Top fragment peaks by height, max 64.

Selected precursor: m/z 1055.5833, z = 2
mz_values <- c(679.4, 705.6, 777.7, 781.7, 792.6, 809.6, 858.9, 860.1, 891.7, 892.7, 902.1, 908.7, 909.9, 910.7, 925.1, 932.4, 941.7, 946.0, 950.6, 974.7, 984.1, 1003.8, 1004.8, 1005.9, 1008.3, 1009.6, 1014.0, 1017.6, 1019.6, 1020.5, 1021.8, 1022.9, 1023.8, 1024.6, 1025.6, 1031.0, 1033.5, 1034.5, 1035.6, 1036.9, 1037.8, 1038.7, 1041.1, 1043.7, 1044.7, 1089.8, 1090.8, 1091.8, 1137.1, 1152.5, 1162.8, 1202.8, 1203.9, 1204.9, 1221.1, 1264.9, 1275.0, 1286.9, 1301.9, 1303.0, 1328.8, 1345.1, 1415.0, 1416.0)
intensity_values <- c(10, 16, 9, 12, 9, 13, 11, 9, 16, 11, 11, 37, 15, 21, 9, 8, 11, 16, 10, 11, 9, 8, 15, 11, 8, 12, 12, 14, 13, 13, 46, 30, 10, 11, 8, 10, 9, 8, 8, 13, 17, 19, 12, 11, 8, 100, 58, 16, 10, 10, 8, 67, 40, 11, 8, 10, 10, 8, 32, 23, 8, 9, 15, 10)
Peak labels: 705.6 = y6 | 781.7 = a8 | 792.6 = b8-NH3 | 809.6 = b8 | 891.7 = b9-NH3 or y8 | 908.7 = b9 | 909.9 = b9+i | 974.7 = y9-H2O | 1003.8 = b10-H2O | 1021.8 = b10 | 1022.9 = b10+i | 1089.8 = y10 | 1090.8 = y10+i | 1202.8 = y11 | 1203.9 = y11+i | 1301.9 = y12 | 1303.0 = y12+i | 1415.0 = y13 | 1416.0 = y13+i
Peptide candidates:
  IGVIQNAIVLPTDAPFADQK, probability 0.90
Mods: none
Elemental formula: C96H156N24O29
Calculated mass: 2109.1470 Da
Precursor mass error: +2.4 ppm
Explained intensity: 53%
Bonds covered: 5 of 19
Order taken from the database: I1-A7, P11-A14, P15-K20

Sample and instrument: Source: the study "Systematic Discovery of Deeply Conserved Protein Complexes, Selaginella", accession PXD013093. Organism of origin: Selaginella moellendorffii. Experimental condition: run type: fraction series; material: green tissue; extract: native protein extract, size exclusion chromatography; fraction: SEC fraction 12. Proteins were subjected to digestion with trypsin. The instrument in this experiment was Orbitrap Fusion Lumos. MS2 resolution: low (0.5 m/z tolerance).